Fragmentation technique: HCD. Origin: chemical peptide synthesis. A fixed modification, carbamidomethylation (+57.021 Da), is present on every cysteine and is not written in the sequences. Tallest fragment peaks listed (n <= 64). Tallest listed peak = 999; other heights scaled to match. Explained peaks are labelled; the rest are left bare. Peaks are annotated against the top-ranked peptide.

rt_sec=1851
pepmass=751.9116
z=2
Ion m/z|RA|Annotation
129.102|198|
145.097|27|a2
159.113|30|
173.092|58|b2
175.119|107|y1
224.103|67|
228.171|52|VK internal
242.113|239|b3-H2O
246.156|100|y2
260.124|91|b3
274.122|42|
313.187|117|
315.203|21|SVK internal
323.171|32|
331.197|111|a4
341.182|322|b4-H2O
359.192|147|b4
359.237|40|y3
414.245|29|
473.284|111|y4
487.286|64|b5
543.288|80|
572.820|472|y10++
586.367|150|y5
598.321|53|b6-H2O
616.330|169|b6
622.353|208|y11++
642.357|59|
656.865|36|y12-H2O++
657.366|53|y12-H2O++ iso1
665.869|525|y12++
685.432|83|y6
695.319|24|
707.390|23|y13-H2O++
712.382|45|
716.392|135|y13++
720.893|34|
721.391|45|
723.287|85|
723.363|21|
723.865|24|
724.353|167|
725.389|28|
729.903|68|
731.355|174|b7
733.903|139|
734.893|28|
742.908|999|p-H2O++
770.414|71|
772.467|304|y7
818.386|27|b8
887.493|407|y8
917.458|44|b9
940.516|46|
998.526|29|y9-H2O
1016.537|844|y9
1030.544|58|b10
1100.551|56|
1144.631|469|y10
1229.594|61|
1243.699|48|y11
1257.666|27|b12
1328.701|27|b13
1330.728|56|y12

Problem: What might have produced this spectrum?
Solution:
1. ATSVKEDSVLNIAR (confidence 99%)

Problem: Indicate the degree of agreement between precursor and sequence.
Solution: Calculated m/z: 751.9123; error: -0.9 ppm.